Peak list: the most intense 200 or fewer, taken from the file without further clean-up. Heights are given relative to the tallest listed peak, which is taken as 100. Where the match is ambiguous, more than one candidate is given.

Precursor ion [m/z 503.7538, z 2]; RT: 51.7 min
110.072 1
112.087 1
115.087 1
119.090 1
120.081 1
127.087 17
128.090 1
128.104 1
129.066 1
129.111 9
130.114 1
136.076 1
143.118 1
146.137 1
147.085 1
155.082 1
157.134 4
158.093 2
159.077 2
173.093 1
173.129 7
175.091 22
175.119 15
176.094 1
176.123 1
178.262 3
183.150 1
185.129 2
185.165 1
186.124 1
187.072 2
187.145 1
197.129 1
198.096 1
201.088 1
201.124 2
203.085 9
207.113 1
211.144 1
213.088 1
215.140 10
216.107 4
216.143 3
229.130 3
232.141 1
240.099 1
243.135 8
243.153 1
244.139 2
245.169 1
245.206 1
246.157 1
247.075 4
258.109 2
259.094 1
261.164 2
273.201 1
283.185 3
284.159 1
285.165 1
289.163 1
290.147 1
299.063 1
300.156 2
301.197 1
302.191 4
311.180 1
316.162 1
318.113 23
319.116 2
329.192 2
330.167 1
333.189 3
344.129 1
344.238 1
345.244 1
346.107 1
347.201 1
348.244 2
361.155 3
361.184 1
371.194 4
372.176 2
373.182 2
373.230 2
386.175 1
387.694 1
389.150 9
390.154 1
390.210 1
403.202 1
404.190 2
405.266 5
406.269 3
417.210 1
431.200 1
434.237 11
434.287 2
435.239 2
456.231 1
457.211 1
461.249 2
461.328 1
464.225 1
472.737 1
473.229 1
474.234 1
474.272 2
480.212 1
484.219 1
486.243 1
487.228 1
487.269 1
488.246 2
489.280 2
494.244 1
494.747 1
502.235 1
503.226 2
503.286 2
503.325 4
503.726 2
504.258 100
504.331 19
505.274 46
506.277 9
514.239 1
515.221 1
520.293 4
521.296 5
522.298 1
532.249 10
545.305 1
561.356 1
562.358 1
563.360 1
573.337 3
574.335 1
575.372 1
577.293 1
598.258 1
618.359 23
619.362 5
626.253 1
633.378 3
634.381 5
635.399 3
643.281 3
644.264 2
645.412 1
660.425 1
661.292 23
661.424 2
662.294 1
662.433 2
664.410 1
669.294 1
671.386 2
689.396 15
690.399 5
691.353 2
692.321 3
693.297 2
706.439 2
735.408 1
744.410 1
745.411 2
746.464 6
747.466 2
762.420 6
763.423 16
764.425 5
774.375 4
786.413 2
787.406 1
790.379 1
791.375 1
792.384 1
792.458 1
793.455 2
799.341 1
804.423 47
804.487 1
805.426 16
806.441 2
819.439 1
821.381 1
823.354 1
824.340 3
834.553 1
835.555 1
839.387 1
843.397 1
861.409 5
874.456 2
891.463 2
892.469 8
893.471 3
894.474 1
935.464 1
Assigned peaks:
mz,ion
112.09,imm R-NH3
155.08,int. AT-H2O
157.13,int. AI-CO
158.09,y1-NH3
159.08,int. SA
173.09,int. AT
175.09,a2
175.12,y1
176.09,a2 M+1
176.12,y1 M+1
185.13,int. AI
187.07,int. DA
203.09,b2
229.13,y2-NH3
246.16,y2
247.08,int. MD
300.16,int. DAI
316.16,y3-NH3
318.11,b3
319.12,b3 M+1
333.19,y3
361.16,a4
371.19,int. DAIA
389.15,b4
390.15,b4 M+1
417.21,y4-NH3
431.20,int. MDAI
434.24,y4
435.24,y4 M+1
484.22,b5-H2O
487.27,y5-H2O
488.25,y5-NH3
618.36,y6
619.36,y6 M+1
671.39,y7-H2O
689.40,y7
690.40,y7 M+1
786.41,y8-H2O
804.42,y8
805.43,y8 M+1
935.46,y9
Best match: AMDAIATSAR (confident)
Modifications: none; Formula: C40H71N13O15S; Theoretical neutral mass: 1005.4913 Da; Mass error: +1.7 ppm; Matched intensity: 33%; Bonds covered: 8 of 9; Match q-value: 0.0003; Species: Rhizobium etli; Measured neutral mass: 1005.493 Da; Stretches of unproven order: I5-A6

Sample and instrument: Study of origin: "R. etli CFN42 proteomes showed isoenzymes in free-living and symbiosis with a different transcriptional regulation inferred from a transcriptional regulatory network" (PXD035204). Sample origin: Rhizobium etli CFN 42. The sample: strain: CFN42; material: free-living cells; setting: free-living culture; time: 6 h growth; medium: minimal medium with ammonium chloride and succinate. The proteins had been digested by trypsin. Fragmentation by HCD; spectra measured on LTQ.